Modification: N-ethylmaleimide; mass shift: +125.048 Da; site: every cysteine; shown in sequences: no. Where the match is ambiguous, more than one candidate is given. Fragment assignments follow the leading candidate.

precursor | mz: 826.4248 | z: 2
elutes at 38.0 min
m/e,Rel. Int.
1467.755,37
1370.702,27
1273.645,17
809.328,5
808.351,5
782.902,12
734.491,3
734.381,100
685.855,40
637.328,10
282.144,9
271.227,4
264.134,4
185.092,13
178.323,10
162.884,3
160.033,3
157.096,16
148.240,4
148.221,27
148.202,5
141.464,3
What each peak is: 1273.65 [y_13] | 637.33 [y_13^2+] | 1370.70 [y_14] | 685.86 [y_14^2+] | 1467.76 [y_15] | 734.38 [y_15^2+] | 782.90 [y_16^2+] | 185.09 [b_2] | 282.14 [b_3] | 264.13 [b_3-H2O] | 157.10 [a_2]
Plausible peptides:
1) SPPPPGSATGPVYTPAR	90%
Chemical formula: C74H114N20O23
Calculated mass: 1650.8366 Da
Precursor error: -0.9 ppm
Bond coverage: 4 of 16
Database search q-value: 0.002
From protein: BY PROTMAP: gi|472581895|gb|EMS19603.1| BTB domain and ankyrin repeat containing protein [Rhodosporidium toruloides NP11] gi|647394941|emb|CDR36176.1| RHTO0S01e15918g1_1 [Rhodosporidium toruloides] (FGENESH: predicted gene_1.729, A0A0K3C7R2)
Organism: Rhodotorula toruloides
Neutral mass: 1650.835 Da
Stretches of unproven order: P5-R17

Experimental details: The study covers Yarrowia lipolytica and Rhodotorula toruloides. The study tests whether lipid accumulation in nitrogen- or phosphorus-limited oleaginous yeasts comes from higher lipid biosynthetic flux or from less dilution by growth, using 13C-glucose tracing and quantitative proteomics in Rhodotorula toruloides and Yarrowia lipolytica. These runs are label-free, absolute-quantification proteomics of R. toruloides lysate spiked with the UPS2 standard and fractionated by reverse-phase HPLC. Cleaved with trypsin. These are HCD spectra.